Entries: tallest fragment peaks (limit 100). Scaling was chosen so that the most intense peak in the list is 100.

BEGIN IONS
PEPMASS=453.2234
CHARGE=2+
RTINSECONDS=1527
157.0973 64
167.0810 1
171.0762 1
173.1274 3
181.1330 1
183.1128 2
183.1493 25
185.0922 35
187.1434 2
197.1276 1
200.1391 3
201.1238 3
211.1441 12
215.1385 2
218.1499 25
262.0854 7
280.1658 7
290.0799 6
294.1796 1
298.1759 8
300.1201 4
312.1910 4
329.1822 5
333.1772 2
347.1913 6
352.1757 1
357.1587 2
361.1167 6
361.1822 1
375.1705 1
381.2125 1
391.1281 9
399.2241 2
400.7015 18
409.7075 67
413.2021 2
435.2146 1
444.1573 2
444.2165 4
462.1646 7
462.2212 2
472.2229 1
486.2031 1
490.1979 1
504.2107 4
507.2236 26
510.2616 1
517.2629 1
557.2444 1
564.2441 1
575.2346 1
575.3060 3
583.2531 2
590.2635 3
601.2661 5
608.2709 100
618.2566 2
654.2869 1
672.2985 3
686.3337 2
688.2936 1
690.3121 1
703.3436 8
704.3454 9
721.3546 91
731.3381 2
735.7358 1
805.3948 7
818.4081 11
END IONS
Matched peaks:
218.1499 y2 +AK
347.1913 y3 +E
507.2236 y4 +C(cam)
608.2709 y5 +T
721.3546 y6 +L
361.1822 y6 2+
818.4081 y7 +P
409.7075 y7 2+
185.0922 b2 +SP
298.1759 b3 +L
399.2241 b4 +T
688.2936 b6 +C(cam)E
200.1391 y2-H2O
201.1238 y2-NH3
329.1822 y3-H2O
490.1979 y4-NH3
590.2635 y5-H2O
703.3436 y6-H2O
352.1757 y6-H2O 2+
400.7015 y7-H2O 2+
167.0810 b2-H2O
280.1658 b3-H2O
381.2125 b4-H2O
157.0973 a2
444.2165 precursor-H2O 2+
183.1493 internal PL-CO
187.1434 internal LT-CO
197.1276 internal LT-H2O
211.1441 internal PL
215.1385 internal LT
262.0854 internal TC(cam)
290.0799 internal C(cam)E
294.1796 internal PLT-H2O
312.1910 internal PLT
357.1587 internal LTC(cam)-H2O
361.1167 internal C(cam)EA
375.1705 internal LTC(cam)
391.1281 internal TC(cam)E
462.1646 internal TC(cam)EA
472.2229 internal PLTC(cam)
504.2107 internal LTC(cam)E
601.2661 internal PLTC(cam)E
672.2985 internal PLTC(cam)EA
Assignment: SPLTC(cam)EAK
Est. probability: 99%
Theoretical neutral mass: 904.4324 Da; Explained intensity: 91%; Protein match: DNA-directed RNA polymerase subunit beta' (rpoC, O67763); Location: 998-1005; Organism: Aquifex aeolicus
Looks chimeric with: VTEIEGEK, 2+, precursor 452.73. Ions: y3 333.1772, y4 462.2212, y5 575.3060, y6 704.3454, y7 805.3948

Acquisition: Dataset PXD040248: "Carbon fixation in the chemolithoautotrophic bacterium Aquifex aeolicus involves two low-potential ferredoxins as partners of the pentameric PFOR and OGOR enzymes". organism=Aquifex aeolicus. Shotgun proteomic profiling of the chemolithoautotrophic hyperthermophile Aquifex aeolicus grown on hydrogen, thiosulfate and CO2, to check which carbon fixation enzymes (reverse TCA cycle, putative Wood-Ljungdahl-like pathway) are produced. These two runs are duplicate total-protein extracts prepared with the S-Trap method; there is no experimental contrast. The sample: strain: VF5; material: cells; medium: SME mineral medium with thiosulfate under H2/CO2; time: late exponential phase; extract: total protein extract (5% SDS), S-Trap digestion. Peptides were produced with trypsin as the protease. Which instrument and fragmentation? Q Exactive and HCD.